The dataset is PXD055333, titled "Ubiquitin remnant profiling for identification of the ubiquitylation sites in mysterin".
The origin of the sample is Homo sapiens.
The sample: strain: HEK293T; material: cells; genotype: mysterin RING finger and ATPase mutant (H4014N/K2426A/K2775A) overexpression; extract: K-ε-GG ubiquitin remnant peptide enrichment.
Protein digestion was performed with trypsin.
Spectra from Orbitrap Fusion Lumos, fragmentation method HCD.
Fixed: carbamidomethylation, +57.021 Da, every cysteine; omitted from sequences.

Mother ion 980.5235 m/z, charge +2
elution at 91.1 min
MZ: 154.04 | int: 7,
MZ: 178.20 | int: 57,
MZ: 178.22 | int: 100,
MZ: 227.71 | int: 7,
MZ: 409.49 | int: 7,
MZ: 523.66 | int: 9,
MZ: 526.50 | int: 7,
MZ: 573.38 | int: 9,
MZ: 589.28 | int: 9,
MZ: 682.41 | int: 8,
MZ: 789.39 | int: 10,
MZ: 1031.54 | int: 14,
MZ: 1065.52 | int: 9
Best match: LQEALNLFK[GG]SIWNNR (low, 60%)
Observed mass: 1959.032 Da
Ion assignments: 589.28 (y4) | 789.39 (y6) | 1031.54 (y7)